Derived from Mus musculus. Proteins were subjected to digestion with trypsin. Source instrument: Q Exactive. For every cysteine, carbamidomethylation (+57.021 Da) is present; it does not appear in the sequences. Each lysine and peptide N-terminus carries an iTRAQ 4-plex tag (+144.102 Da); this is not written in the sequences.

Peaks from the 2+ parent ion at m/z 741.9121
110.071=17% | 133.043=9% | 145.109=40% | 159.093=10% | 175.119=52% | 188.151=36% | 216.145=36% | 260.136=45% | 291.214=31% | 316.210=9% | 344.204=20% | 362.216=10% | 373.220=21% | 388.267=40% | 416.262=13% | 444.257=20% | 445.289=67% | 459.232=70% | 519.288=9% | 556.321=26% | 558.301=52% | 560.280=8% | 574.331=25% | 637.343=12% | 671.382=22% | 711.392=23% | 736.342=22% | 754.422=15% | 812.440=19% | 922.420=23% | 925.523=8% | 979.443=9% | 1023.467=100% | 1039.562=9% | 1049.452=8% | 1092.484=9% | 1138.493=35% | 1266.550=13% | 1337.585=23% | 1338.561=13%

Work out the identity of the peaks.
291.214 (y1), 388.267 (y2), 445.289 (y3), 574.331 (y4), 711.392 (y5), 812.440 (y6), 925.523 (y7), 1039.562 (y8), 260.136 (b1), 373.220 (b2), 444.257 (b3), 558.301 (b4), 671.382 (b5), 556.321 (y4-H2O), 754.422 (b6-H2O), 416.262 (a3), 110.071 (H immonium), 145.109 (whole tag)

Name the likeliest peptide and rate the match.
DLANLTHEGPK
Estimated probability: 99%

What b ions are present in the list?
b1, b2, b3, b4 and b5.